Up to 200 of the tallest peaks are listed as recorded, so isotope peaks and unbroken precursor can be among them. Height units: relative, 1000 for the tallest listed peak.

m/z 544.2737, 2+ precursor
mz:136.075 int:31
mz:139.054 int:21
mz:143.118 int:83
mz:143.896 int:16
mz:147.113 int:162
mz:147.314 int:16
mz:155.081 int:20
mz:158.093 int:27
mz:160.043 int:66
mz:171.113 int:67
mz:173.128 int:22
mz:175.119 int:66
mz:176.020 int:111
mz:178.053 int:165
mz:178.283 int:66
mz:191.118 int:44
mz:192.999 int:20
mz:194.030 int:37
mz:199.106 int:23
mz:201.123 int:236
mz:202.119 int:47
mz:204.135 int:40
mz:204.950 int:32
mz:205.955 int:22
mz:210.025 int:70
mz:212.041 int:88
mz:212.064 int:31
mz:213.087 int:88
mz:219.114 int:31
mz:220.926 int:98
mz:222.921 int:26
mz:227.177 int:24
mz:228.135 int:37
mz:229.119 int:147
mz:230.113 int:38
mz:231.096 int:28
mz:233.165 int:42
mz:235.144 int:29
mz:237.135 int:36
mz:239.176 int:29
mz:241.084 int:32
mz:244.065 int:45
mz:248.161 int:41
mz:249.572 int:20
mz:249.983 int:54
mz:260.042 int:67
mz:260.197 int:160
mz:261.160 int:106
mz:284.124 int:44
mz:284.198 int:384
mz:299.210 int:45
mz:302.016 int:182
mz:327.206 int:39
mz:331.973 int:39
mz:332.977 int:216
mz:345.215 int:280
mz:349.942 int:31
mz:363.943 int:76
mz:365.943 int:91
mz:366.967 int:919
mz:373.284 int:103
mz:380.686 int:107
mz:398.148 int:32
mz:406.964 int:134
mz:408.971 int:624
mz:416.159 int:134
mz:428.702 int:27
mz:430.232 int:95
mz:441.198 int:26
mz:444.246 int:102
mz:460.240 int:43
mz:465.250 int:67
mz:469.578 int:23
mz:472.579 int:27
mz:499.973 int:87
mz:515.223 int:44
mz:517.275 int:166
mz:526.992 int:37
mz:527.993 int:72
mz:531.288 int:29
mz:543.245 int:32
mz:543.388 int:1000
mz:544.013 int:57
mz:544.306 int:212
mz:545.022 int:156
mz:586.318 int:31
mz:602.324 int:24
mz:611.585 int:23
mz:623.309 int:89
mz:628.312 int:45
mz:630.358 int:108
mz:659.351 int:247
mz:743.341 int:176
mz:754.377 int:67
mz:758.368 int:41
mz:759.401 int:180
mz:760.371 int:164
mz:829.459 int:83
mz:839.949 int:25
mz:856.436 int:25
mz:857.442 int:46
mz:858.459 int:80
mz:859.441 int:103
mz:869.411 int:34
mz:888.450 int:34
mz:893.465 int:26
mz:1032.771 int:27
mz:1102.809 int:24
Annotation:
y1 +K 147.11
y2 +T 248.16
y3 +P 345.22
y4 +D 460.24
y5 +Y 623.31
y6 +H 760.37
y6²⁺ 380.69
y7 +V 859.44
b2 +DI 229.12
b4 +VH 465.25
b5 +Y 628.31
b6 +D 743.34
y3-H2O 327.21
a2 201.12
imm(Y) 136.08
Interpretation: DIVHYDPTK
Estimated confidence: secure
Alternative assignments: none found
Mods: none | Molecular formula: C49H74N12O16 | Calculated mass: 1086.5346 Da | Mass error: -1.6 ppm | Share of listed intensity explained: 17% | Bonds covered: 7 of 8 | Protein: Nucleolar protein 8 (Nol8, Q3UHX0)

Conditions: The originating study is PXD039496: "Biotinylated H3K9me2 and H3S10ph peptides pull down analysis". Organism(s): Mus musculus. Recorded for this sample: strain: EGFP-SSC cell line; material: spermatogonial stem cell lysate; treatment: H3K9me2 peptide bait; time: 48 h differentiation co-culture; extract: biotin-streptavidin peptide pull-down, on-bead digest. Protease for the digest: trypsin. The experiment used Orbitrap Fusion Lumos as its mass spectrometer. Fragment peaks have been charge-reduced to 1+ wherever their charge could be determined.